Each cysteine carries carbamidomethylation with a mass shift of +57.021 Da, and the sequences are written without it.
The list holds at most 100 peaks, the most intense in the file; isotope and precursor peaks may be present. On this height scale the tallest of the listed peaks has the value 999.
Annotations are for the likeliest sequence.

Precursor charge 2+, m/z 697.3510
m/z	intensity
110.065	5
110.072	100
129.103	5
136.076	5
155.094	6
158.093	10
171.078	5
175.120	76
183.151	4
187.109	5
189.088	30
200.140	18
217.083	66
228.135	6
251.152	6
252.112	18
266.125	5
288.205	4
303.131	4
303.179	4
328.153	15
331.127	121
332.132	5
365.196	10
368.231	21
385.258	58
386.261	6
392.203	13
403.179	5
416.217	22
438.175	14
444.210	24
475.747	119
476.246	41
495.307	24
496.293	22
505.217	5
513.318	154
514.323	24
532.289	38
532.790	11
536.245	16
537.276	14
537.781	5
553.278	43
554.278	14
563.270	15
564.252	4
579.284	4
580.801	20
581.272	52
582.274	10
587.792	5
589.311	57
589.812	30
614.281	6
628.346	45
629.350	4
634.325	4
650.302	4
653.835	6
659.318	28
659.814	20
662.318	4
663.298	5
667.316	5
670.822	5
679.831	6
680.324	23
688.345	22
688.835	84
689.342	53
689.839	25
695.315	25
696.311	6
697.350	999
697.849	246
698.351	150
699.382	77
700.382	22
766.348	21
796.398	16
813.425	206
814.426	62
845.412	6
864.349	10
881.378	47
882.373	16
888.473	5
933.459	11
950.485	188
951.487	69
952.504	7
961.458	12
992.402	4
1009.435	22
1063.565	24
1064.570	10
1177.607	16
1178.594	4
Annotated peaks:
m/z 175.120: y1+
m/z 288.205: y2+
m/z 385.258: y3+
m/z 513.318: y4+
m/z 628.346: y5+
m/z 699.382: y6+
m/z 813.425: y7+
m/z 950.485: y8+
m/z 475.747: y8++
m/z 1063.565: y9+
m/z 532.289: y9++
m/z 1177.607: y10+
m/z 589.311: y10++
m/z 653.835: y11++
m/z 217.083: b2+
m/z 331.127: b3+
m/z 444.210: b4+
m/z 581.272: b5+
m/z 695.315: b6+
m/z 766.348: b7+
m/z 881.378: b8+
m/z 1009.435: b9+
m/z 158.093: y1-NH3+
m/z 368.231: y3-NH3+
m/z 495.307: y4-H2O+
m/z 496.293: y4-NH3+
m/z 796.398: y7-NH3+
m/z 933.459: y8-NH3+
m/z 580.801: y10-NH3++
m/z 864.349: b8-NH3+
m/z 189.088: a2+
m/z 303.131: a3+
m/z 416.217: a4+
m/z 553.278: a5+
m/z 667.316: a6+
m/z 688.345: precursor-H2O++
m/z 688.835: precursor-NH3++
m/z 697.350: precursor++
m/z 200.140: int. NL-CO
m/z 228.135: int. NL
m/z 251.152: int. LH
m/z 252.112: int. HN
m/z 365.196: int. NLH
m/z 438.175: int. HNAD
m/z 110.072: H immonium
m/z 332.132: b3+ isotope
m/z 386.261: y3+ isotope
m/z 476.246: y8++ isotope
m/z 514.323: y4+ isotope
m/z 532.790: y9++ isotope
m/z 554.278: a5+ isotope
m/z 582.274: b5+ isotope
m/z 589.812: y10++ isotope
m/z 629.350: y5+ isotope
m/z 689.342: precursor-NH3++ isotope
m/z 689.839: precursor-NH3++ 2nd isotope
m/z 697.849: precursor++ isotope
m/z 698.351: precursor++ 2nd isotope
m/z 700.382: y6+ isotope
m/z 814.426: y7+ isotope
m/z 951.487: y8+ isotope
m/z 1064.570: y9+ isotope
Ranking:
  SENLHNADQPLR: 0.99
PTMs: none
Formula: C57H92N20O21
Precursor error: +9.2 ppm
Intensity explained: 92%
Stretches of unproven order: none

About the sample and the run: Organism(s): Homo sapiens. Fragmentation by HCD.